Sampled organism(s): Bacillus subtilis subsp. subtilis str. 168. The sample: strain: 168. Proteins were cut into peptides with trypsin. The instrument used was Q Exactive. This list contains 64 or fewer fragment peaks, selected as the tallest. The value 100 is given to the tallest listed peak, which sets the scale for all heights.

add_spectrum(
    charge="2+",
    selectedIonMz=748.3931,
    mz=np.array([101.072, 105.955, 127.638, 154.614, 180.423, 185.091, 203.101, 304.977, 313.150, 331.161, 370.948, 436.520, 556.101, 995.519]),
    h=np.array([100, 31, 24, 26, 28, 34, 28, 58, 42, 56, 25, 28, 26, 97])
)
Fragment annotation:
  995.52 y8
  203.10 b2
  331.16 b3
  185.09 b2-H2O
  313.15 b3-H2O
  101.07 immonium Q
Leading candidate: TTQVAPFVNVEYK
How sure: very likely, 90%
Modified residues: none | Chemical formula: C69H106N16O21 | Calculated mass: 1494.7718 Da | Precursor mass error: -0.1 ppm | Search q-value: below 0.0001 | From protein: Uncharacterized membrane protein YlbC (ylbC, O34586) | Protein positions: 134-146 | Organism: Bacillus subtilis | Neutral mass: 1494.772 Da